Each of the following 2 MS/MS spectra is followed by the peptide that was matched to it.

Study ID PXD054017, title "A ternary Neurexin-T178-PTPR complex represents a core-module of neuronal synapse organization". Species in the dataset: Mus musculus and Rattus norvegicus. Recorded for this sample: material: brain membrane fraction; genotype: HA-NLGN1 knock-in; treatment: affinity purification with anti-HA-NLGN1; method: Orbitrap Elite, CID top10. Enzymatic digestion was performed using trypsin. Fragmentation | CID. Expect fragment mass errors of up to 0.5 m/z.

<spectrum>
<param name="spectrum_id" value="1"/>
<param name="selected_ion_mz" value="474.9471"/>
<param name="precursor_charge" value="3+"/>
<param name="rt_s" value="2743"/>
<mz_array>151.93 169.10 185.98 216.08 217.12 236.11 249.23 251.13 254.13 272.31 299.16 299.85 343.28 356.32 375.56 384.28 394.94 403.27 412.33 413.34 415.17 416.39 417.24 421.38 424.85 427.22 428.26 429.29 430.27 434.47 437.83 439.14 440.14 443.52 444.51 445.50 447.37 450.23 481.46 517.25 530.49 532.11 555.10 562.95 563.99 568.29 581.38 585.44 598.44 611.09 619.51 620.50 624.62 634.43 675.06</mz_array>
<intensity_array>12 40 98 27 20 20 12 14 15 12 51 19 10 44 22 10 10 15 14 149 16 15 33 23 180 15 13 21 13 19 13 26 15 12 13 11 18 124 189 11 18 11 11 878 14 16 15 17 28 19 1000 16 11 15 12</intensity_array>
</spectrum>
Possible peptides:
- GQLYLHIGLRPR [99%]
Marked peaks: 598.44 y5; 356.32 y6(2+); 424.85 y7(2+); 481.46 y8(2+); 562.95 y9(2+); 375.56 y9(3+); 619.51 y10(2+); 185.98 b2; 299.16 b3; 169.10 b2-NH3; 413.34 b7(2+) or y10(3+)

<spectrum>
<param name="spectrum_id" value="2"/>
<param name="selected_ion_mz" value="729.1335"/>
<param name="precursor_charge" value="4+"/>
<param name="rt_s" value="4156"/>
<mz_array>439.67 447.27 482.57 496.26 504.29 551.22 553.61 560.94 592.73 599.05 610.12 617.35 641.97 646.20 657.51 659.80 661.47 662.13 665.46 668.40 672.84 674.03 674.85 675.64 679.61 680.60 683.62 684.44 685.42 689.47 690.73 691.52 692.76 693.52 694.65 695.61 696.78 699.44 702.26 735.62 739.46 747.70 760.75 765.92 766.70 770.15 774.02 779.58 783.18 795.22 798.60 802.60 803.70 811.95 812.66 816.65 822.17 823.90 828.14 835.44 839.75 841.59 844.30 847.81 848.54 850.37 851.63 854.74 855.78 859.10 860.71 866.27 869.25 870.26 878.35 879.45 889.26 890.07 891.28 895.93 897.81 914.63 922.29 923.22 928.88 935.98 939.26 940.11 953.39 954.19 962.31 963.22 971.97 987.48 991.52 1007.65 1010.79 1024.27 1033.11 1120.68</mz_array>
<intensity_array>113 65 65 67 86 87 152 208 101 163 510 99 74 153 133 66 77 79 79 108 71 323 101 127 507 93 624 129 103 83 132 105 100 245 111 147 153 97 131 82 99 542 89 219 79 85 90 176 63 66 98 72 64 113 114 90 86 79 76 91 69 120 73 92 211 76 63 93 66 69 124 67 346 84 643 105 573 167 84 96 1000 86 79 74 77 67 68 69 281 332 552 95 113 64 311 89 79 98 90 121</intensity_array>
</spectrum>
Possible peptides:
- LGEHNINVLEGNEQFIDAANIIKHPK [99%]
Marked peaks: 735.62 y6; 991.52 y9; 747.70 y13(2+); 812.66 y14(2+); 869.25 y15(2+); 897.81 y16(2+); 551.22 b5; 1033.11 b19(2+); 962.31 b17(2+) or y17(2+)